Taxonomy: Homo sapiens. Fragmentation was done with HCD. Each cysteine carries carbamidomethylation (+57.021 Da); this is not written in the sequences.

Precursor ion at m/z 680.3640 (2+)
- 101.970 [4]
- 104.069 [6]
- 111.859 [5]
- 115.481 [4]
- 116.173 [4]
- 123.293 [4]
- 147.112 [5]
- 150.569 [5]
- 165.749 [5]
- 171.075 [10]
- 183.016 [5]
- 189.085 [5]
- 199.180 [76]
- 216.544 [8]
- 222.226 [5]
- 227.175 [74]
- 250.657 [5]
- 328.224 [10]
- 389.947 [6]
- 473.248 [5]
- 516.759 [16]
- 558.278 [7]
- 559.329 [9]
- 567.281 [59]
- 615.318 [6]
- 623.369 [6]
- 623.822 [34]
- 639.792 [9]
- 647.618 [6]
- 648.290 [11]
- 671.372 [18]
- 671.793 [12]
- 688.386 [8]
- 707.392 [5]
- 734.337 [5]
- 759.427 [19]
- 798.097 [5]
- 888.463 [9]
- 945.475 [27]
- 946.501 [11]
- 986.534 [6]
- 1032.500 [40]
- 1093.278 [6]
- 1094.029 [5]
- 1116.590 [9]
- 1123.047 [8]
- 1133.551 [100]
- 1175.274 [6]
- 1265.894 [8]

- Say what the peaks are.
  y10 at 1133.551 | a2 at 199.180 | b2 at 227.175 | y10^2 at 567.281 | y9 at 1032.500 | y11^2 at 623.822 | y8 at 945.475 | precursor-H2O^2 at 671.372 | y9^2 at 516.759 | b3 at 328.224 | internal TS-H2O at 171.075 | y4 at 559.329 | y7 at 888.463 | y5 at 688.386 | y10-H2O^2 at 558.278 | y11-NH3^2 at 615.318 | y1 at 147.112 | internal TS at 189.085 | y8^2 at 473.248

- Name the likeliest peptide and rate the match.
  LLTSGEAEQQRK
Probability correct: 0.99

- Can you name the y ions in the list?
  y1, y4, y5, y7, y8, y9, y10 and y11.